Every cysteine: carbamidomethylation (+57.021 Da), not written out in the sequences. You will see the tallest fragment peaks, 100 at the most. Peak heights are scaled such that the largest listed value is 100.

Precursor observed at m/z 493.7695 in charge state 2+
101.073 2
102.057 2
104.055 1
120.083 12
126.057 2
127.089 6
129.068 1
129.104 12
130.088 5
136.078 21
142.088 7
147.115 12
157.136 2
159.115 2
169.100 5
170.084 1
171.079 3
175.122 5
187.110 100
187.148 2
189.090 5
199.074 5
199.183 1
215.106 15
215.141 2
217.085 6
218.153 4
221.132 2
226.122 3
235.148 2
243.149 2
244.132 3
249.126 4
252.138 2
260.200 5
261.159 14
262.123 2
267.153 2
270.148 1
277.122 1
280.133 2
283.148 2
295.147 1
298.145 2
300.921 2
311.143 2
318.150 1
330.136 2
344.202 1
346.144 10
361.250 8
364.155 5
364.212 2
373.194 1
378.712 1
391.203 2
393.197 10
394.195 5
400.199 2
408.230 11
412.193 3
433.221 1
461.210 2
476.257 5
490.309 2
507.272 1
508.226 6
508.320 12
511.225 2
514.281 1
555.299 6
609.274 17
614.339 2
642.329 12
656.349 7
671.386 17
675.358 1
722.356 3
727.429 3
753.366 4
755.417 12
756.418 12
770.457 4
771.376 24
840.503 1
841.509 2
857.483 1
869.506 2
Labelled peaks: a1 = 102.057; imm. F = 120.083; y1-H2O = 129.104; y1-NH3 = 130.088; imm. Y = 136.078; y1 = 147.115; a2 = 189.090; b2-H2O = 199.074; b2 = 217.085; y2 = 260.200; b3-H2O = 298.145; y3 = 361.250; internal YFT = 412.193; b4-H2O = 461.210; y4-H2O = 490.309; y4 = 508.320; y5 = 671.386; y6 = 770.457; y7 = 857.483
Proposed sequence: ESVYFTIK, probability 99%
Modified residues: none
Formula: C47H71N9O14
Monoisotopic mass: 985.5120 Da
Error: +12.6 ppm
Explained intensity: 26%
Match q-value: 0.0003
Precursor neutral mass: 985.524 Da
Residues the ladder does not order: none
Probably co-isolated: GADRIELITDSMR [z=3] - b2 = 129.068; y1 = 175.122; y3 = 393.197; b4 = 400.199; y4 = 508.226; y5 = 609.274; b6 = 642.329; y6 = 722.356; b7 = 755.417

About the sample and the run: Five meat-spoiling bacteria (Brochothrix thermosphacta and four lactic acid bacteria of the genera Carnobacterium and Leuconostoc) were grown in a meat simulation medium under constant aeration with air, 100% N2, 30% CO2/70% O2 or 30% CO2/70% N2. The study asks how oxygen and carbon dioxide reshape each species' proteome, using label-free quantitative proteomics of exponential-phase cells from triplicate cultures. Peptides were produced with trypsin as the protease. Mass spectrometer: Q Exactive HF-X. Fragmentation method: HCD.